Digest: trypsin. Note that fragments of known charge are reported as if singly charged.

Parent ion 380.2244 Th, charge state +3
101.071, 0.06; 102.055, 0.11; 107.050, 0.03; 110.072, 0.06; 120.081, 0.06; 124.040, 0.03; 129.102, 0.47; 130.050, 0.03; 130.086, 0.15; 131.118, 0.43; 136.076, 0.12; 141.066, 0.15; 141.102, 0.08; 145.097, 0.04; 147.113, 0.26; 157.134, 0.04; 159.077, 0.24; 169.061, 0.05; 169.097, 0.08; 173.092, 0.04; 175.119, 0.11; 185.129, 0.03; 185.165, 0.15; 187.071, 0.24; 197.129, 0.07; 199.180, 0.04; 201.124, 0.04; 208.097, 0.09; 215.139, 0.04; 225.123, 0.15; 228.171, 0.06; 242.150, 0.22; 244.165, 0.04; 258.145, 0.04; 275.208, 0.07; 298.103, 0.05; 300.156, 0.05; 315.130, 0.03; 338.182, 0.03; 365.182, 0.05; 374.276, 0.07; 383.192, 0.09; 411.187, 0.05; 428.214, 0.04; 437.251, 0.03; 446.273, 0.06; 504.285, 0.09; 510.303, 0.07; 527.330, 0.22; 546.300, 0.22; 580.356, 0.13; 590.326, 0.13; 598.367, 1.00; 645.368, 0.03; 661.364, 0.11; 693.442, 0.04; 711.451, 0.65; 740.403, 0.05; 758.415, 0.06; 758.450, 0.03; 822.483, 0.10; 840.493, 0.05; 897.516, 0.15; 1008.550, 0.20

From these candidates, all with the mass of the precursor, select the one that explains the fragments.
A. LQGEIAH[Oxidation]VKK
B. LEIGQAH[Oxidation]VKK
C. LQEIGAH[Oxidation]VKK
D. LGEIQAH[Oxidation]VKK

Option A, LQGEIAH[Oxidation]VKK. Matched b and y ions by option: 10 for A, 6 for B, 8 for C and 7 for D.

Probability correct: 0.90
Explained peaks: y1 (147.113), y2 (275.208), y3 (374.276), y4 (527.330), y5 (598.367), y6 (711.451), y7 (840.493), y8 (897.516), b2 (242.150), b4 (428.214), y1-H2O (129.102), y1-NH3 (130.086), y4-NH3 (510.303), y7-H2O (822.483), y9-NH3 (1008.550), y9-H2O(2+) (504.285), b2-NH3 (225.123), b4-NH3 (411.187), int(IA-CO) (157.134), int(GE-CO) (159.077), int(GE-H2O) (169.061), int(IA) (185.129), int(GE) (187.071), int(VK) (228.171), int(GEI) (300.156), int(QGE) (315.130), int(IAH[Oxidation]) (338.182), int(IAH[Oxidation]V) (437.251), imm Q (101.071), imm E (102.055), imm H (110.072)